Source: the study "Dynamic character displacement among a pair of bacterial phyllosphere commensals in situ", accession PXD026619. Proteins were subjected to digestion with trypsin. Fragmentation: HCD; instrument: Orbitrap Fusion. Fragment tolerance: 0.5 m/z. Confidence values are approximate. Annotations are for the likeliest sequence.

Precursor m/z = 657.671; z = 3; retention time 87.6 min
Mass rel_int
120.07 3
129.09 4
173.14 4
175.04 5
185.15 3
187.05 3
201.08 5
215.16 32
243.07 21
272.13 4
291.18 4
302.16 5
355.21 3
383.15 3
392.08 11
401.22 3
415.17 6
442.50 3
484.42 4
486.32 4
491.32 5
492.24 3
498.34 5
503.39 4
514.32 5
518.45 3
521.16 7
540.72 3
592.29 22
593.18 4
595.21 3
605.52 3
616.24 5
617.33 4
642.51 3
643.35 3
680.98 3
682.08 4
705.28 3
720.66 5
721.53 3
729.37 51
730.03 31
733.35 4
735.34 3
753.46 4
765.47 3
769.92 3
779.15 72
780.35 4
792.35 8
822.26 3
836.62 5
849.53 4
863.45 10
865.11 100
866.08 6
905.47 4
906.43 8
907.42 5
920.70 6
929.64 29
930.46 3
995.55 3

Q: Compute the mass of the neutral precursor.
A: Subtract 1.00728 from the m/z and multiply the result by 3: 1969.991 Da.

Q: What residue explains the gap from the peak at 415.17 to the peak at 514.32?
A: The match is valine (V): gap 99.15, residue mass 99.07.

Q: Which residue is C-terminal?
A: Arginine, written R.

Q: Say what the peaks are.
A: 175.04 -> y1, 215.16 -> a2, 243.07 -> b2, 272.13 -> a3, 392.08 -> y3, 415.17 -> b4, 498.34 -> b9++, 514.32 -> b5, 521.16 -> y4, 592.29 -> y5, 680.98 -> y12++, 705.28 -> y6, 729.37 -> y13++, 779.15 -> y14++, 792.35 -> y7, 836.62 -> y15++, 863.45 -> y8, 865.11 -> y16++, 929.64 -> y17++, 995.55 -> b9

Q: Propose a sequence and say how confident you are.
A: LEGDVPERVIASIAEGC[Carbamidomethyl]R, firm, 99%

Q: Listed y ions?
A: y1, y3, y4, y5, y6, y7, y8, y12, y13, y14, y15, y16 and y17.

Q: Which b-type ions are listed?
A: b2, b4, b5 and b9.

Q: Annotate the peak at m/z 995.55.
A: m/z 995.55 represents b9, namely the first 9 residues (LEGDVPERV), charge 1+.